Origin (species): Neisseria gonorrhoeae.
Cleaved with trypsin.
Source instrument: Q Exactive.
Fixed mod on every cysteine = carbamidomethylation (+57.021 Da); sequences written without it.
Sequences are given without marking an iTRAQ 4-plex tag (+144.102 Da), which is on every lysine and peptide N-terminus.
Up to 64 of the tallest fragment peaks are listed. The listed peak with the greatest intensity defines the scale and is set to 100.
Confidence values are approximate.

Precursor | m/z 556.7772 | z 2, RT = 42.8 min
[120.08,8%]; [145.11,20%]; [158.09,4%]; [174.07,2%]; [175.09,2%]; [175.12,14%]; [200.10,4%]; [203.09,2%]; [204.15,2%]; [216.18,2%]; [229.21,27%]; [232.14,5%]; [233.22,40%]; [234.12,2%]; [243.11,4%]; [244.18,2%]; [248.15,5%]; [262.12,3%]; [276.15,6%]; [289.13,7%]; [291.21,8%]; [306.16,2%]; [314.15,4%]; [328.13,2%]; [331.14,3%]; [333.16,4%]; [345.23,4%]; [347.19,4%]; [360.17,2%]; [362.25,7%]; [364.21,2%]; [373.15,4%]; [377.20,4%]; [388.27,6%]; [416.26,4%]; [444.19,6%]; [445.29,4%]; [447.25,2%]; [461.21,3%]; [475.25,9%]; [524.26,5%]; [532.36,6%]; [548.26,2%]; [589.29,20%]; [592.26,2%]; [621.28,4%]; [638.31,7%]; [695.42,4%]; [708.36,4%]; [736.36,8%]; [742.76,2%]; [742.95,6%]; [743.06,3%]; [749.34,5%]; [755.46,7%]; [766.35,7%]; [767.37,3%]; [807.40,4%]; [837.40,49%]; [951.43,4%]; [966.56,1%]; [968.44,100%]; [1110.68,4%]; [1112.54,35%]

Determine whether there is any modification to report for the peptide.
The answer is no.

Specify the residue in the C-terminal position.
That is arginine (R).

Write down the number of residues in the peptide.
8 amino acid residues.

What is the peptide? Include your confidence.
MAQNFAMR, probability 0.99

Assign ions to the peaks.
120.08 (Imm-F); 145.11 (whole tag); 158.09 (y1-NH3); 175.12 (y1); 248.15 (a1); 276.15 (b1); 289.13 (y2-NH3); 306.16 (y2); 314.15 (int. AQN); 333.16 (int. NFA); 347.19 (b2); 360.17 (y3-NH3); 377.20 (y3); 447.25 (a3); 461.21 (int. AQNF); 475.25 (b3); 524.26 (y4); 548.26 (precursor-NH3 2+); 589.29 (b4); 621.28 (y5-NH3); 638.31 (y5); 708.36 (a5); 736.36 (b5); 749.34 (y6-NH3); 807.40 (b6); 837.40 (y7); 1112.54 (precursor)

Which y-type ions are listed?
y1, y2, y3, y4, y5 and y7.

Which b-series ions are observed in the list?
b1, b2, b3, b4, b5 and b6.

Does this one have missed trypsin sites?
There are none.

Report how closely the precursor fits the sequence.
The mass error is +0.9 ppm, as the calculated m/z is 556.7767.